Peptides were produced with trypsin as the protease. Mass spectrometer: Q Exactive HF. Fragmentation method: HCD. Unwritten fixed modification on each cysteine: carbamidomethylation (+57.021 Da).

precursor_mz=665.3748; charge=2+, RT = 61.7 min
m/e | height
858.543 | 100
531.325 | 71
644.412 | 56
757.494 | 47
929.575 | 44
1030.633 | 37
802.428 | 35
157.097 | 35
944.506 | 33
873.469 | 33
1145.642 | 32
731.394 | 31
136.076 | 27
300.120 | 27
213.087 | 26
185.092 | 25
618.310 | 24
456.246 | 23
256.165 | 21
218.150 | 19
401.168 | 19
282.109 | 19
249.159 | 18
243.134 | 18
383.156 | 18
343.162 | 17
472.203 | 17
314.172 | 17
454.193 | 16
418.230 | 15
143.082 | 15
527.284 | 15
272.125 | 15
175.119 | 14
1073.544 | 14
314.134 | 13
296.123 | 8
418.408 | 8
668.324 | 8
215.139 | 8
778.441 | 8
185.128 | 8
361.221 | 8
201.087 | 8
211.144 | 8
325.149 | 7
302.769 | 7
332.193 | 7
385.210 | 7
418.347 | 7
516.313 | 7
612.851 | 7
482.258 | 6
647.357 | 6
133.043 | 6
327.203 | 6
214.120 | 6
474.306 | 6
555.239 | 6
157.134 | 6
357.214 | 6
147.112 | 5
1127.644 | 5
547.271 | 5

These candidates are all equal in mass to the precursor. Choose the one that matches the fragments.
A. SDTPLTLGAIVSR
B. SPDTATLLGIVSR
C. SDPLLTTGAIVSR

Choose B, SPDTATLLGIVSR.

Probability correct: 99%
What each peak is: 157.097: a2+; 175.119: y1+; 185.092: b2+; 213.087: int PD; 215.139: int TL; 272.125: a3+; 282.109: b3-H2O+; 296.123: int PDT-H2O; 300.120: b3+; 314.134: int PDT; 357.214: int GIVS; 361.221: y3+; 383.156: b4-H2O+; 401.168: b4+; 454.193: b5-H2O+; 472.203: b5+; 474.306: y4+; 531.325: y5+; 555.239: b6-H2O+; 612.851: y12-H2O++; 644.412: y6+; 668.324: b7-H2O+; 757.494: y7+; 858.543: y8+; 929.575: y9+; 1030.633: y10+; 1127.644: y11-H2O+; 1145.642: y11+
Likely interfering peptide: AALEAAAIAEAEAK/2 at m/z 664.86, with 143.082: b2+; 147.112: y1+; 218.150: y2+; 256.165: b3+; 385.210: b4+; 418.230: y4+; 456.246: b5+; 527.284: b6+; 547.271: y5+; 618.310: y6+; 731.394: y7+; 802.428: y8+; 873.469: y9+; 944.506: y10+; 1073.544: y11+